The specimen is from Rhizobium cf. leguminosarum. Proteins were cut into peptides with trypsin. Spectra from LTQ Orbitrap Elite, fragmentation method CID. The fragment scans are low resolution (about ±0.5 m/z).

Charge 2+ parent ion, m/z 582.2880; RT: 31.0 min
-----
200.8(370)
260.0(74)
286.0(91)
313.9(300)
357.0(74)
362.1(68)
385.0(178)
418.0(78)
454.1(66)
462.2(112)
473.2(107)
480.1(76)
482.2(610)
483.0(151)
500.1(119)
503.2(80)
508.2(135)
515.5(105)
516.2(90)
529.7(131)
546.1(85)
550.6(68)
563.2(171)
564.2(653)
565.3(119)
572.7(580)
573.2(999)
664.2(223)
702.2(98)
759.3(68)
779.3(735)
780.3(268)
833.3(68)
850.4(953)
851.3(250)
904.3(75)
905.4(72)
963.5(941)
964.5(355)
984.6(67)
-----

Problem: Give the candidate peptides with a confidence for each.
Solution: AELADTTSDLK (prob. 0.90)

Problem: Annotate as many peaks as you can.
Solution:
- y_2 +LK, 260.0
- y_4 +SD, 462.2
- y_5 +T, 563.2
- y_6 +T, 664.2
- y_7 +D, 779.3
- y_8 +A, 850.4
- y_9 +L, 963.5
- y_9++, 482.2
- b_2 +AE, 200.8
- b_3 +L, 313.9
- b_4 +A, 385.0
- b_5 +D, 500.1
- b_7 +TT, 702.2
- b_9 +SD, 904.3
- y_5-NH3, 546.1
- y_8-NH3, 833.3
- y_9-H2O++, 473.2
- a_3, 286.0
- precursor-H2O++, 573.2
- y_7 13C, 780.3
- y_8 13C, 851.3
- y_9 13C, 964.5